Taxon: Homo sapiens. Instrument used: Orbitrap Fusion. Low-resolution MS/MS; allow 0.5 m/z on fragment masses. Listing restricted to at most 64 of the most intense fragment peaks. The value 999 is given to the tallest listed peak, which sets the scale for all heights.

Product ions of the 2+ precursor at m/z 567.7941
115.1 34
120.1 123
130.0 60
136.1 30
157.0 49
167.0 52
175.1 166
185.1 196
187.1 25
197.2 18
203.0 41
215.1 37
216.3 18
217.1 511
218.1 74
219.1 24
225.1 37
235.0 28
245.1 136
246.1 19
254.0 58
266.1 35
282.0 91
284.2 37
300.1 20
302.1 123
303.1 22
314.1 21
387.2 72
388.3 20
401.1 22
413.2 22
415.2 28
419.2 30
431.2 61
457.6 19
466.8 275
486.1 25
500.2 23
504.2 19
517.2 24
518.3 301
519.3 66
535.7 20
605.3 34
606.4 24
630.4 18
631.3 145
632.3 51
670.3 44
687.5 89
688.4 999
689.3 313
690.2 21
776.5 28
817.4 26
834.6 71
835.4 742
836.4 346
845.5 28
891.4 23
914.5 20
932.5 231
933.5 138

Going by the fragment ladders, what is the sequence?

The uncharged mass of the precursor at m/z 567.7941 (2+) is 1133.574 Da.

y series, C-terminal end first, starting from the mass of water plus a proton (19.018):
y(n) 185.1: +166.1 = a gap, not read here
y(n) 284.2: +99.1 = V
y(n) 431.2: +147.0 = F
y(n) 518.3: +87.1 = S
y(n) 631.3: +113.0 = L/I
y(n) 688.4: +57.1 = G
y(n) 835.4: +147.0 = F
y(n) 932.5: +97.1 = P
Remainder from the last y ion to MH+: 202.1 = a gap that fits A + M, or D + S, or T + T (order open)

b ions in order from the N-terminus, measured from a proton (1.007):
b2 203.0: +202.0 = a gap that fits A + M, or D + S, or T + T (order open)
b3 300.1: +97.1 = P
b5 504.2: +204.1 = a gap that fits F + G, or G + M(+15.99) (order open)

Result: [202.0 Da]PFGLSFV[166.1 Da], incomplete where a mass is shown. Read L as L or I.

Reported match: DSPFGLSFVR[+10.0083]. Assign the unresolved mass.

202.0 = DS (calculated 202.059)
166.1 = R[+10.0083] (calculated 166.109)
The whole peptide comes to 1133.574 Da, against 1133.574 measured.

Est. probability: 99%
Fragment ions: 120.1 imm F | 167.0 y1-H2O | 175.1 a2 | 185.1 y1 | 203.0 b2 | 266.1 y2-H2O | 282.0 b3-H2O | 284.2 y2 | 300.1 b3 | 413.2 y3-H2O | 419.2 a4 | 431.2 y3 | 466.8 y8 2+ | 486.1 b5-H2O | 500.2 y4-H2O | 504.2 b5 | 518.3 y4 | 519.3 y4 iso1 | 631.3 y5 | 632.3 y5 iso1 | 670.3 y6-H2O | 688.4 y6 | 689.3 y6 iso1 | 817.4 y7-H2O | 835.4 y7 | 836.4 y7 iso1 | 914.5 y8-H2O | 932.5 y8 | 933.5 y8 iso1